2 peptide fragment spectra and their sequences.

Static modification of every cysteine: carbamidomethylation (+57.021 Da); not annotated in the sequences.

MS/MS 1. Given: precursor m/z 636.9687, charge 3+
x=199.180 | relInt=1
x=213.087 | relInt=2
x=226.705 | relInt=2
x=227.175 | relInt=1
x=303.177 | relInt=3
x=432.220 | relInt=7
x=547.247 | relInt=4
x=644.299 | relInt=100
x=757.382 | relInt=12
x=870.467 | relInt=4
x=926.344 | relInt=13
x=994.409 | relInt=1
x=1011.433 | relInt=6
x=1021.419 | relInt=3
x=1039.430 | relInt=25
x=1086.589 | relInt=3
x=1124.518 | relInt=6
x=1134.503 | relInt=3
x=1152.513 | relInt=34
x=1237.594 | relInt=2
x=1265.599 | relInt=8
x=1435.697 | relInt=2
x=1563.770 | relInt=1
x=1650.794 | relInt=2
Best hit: GGGSSQAETELLIPDEAGR + a sodium ion in place of a proton (+21.982 Da) (site open) [fairly high, 90%]
Measured neutral mass: 1907.884 Da
Fragment matches:
x=199.180 | relInt=1 | annotation=int LL-CO
x=213.087 | relInt=2 | annotation=int PD
x=226.705 | relInt=2 | annotation=?
x=227.175 | relInt=1 | annotation=int LL
x=303.177 | relInt=3 | annotation=y(3)
x=432.220 | relInt=7 | annotation=y(4)
x=547.247 | relInt=4 | annotation=y(5)
x=644.299 | relInt=100 | annotation=y(6)
x=757.382 | relInt=12 | annotation=y(7)
x=870.467 | relInt=4 | annotation=y(8)
x=926.344 | relInt=13 | annotation=b(10)
x=994.409 | relInt=1 | annotation=?
x=1011.433 | relInt=6 | annotation=a(11)
x=1021.419 | relInt=3 | annotation=b(11)-H2O
x=1039.430 | relInt=25 | annotation=b(11)
x=1086.589 | relInt=3 | annotation=?
x=1124.518 | relInt=6 | annotation=a(12)
x=1134.503 | relInt=3 | annotation=b(12)-H2O
x=1152.513 | relInt=34 | annotation=b(12)
x=1237.594 | relInt=2 | annotation=a(13)
x=1265.599 | relInt=8 | annotation=b(13)
x=1435.697 | relInt=2 | annotation=y(13)
x=1563.770 | relInt=1 | annotation=y(14)
x=1650.794 | relInt=2 | annotation=y(15)

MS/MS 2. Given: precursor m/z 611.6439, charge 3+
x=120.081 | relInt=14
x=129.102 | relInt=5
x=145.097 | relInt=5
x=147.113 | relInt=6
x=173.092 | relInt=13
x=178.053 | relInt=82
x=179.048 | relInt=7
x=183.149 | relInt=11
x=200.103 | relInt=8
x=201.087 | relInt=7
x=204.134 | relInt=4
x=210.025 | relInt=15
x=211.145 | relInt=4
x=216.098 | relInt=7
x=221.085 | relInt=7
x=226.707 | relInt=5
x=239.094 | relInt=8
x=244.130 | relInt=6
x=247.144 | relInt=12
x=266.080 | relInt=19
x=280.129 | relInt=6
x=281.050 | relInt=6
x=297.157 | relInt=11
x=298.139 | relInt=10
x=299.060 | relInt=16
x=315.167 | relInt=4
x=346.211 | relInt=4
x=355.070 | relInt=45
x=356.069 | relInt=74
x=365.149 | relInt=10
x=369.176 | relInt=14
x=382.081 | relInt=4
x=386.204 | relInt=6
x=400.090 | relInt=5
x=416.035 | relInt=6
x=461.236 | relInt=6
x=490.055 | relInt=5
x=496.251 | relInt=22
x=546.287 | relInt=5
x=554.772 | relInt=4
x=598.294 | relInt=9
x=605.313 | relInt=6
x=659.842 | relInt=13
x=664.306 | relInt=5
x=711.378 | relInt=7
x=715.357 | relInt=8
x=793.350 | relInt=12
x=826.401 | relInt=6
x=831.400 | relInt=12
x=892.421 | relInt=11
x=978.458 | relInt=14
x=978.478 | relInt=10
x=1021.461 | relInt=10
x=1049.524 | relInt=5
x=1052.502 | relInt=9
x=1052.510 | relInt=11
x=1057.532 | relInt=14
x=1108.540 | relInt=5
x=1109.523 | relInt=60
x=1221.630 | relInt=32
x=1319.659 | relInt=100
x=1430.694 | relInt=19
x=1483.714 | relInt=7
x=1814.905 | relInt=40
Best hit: QSVAQPLGPEN[Deamidated]LHGEQK [high, 98%]
Error: +1.9 ppm
Measured neutral mass: 1831.910 Da
Fragment matches:
x=120.081 | relInt=14 | annotation=?
x=129.102 | relInt=5 | annotation=y(1)-H2O
x=145.097 | relInt=5 | annotation=?
x=147.113 | relInt=6 | annotation=y(1)
x=173.092 | relInt=13 | annotation=?
x=178.053 | relInt=82 | annotation=?
x=179.048 | relInt=7 | annotation=?
x=183.149 | relInt=11 | annotation=?
x=200.103 | relInt=8 | annotation=?
x=201.087 | relInt=7 | annotation=?
x=204.134 | relInt=4 | annotation=?
x=210.025 | relInt=15 | annotation=?
x=211.145 | relInt=4 | annotation=?
x=216.098 | relInt=7 | annotation=b(2)
x=221.085 | relInt=7 | annotation=?
x=226.707 | relInt=5 | annotation=?
x=239.094 | relInt=8 | annotation=?
x=244.130 | relInt=6 | annotation=?
x=247.144 | relInt=12 | annotation=?
x=266.080 | relInt=19 | annotation=?
x=280.129 | relInt=6 | annotation=?
x=281.050 | relInt=6 | annotation=?
x=297.157 | relInt=11 | annotation=b(3)-H2O
x=298.139 | relInt=10 | annotation=b(3)-NH3
x=299.060 | relInt=16 | annotation=?
x=315.167 | relInt=4 | annotation=b(3)
x=346.211 | relInt=4 | annotation=?
x=355.070 | relInt=45 | annotation=?
x=356.069 | relInt=74 | annotation=?
x=365.149 | relInt=10 | annotation=?
x=369.176 | relInt=14 | annotation=b(4)-NH3
x=382.081 | relInt=4 | annotation=?
x=386.204 | relInt=6 | annotation=b(4)
x=400.090 | relInt=5 | annotation=?
x=416.035 | relInt=6 | annotation=?
x=461.236 | relInt=6 | annotation=y(4)
x=490.055 | relInt=5 | annotation=?
x=496.251 | relInt=22 | annotation=b(5)-H2O
x=546.287 | relInt=5 | annotation=?
x=554.772 | relInt=4 | annotation=?
x=598.294 | relInt=9 | annotation=y(5)
x=605.313 | relInt=6 | annotation=?
x=659.842 | relInt=13 | annotation=?
x=664.306 | relInt=5 | annotation=?
x=711.378 | relInt=7 | annotation=y(6)
x=715.357 | relInt=8 | annotation=b(14)^2
x=793.350 | relInt=12 | annotation=?
x=826.401 | relInt=6 | annotation=y(7)
x=831.400 | relInt=12 | annotation=?
x=892.421 | relInt=11 | annotation=?
x=978.458 | relInt=14 | annotation=?
x=978.478 | relInt=10 | annotation=?
x=1021.461 | relInt=10 | annotation=?
x=1049.524 | relInt=5 | annotation=?
x=1052.502 | relInt=9 | annotation=y(9)
x=1052.510 | relInt=11 | annotation=?
x=1057.532 | relInt=14 | annotation=?
x=1108.540 | relInt=5 | annotation=?
x=1109.523 | relInt=60 | annotation=y(10)
x=1221.630 | relInt=32 | annotation=?
x=1319.659 | relInt=100 | annotation=y(12)
x=1430.694 | relInt=19 | annotation=y(13)-NH3
x=1483.714 | relInt=7 | annotation=?
x=1814.905 | relInt=40 | annotation=?

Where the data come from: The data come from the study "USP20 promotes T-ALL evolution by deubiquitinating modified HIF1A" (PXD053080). In terms of species, the sample is from Homo sapiens. Sample details: material: cell lysate immunoprecipitate; genotype: USP20-Flag overexpression; treatment: anti-Flag (USP20-Flag) pull-down. Proteins were cut into peptides with trypsin. Data acquired on Orbitrap Exploris 480. The peak lists were processed by MaxQuant, which moves fragments of known charge to their 1+ m/z.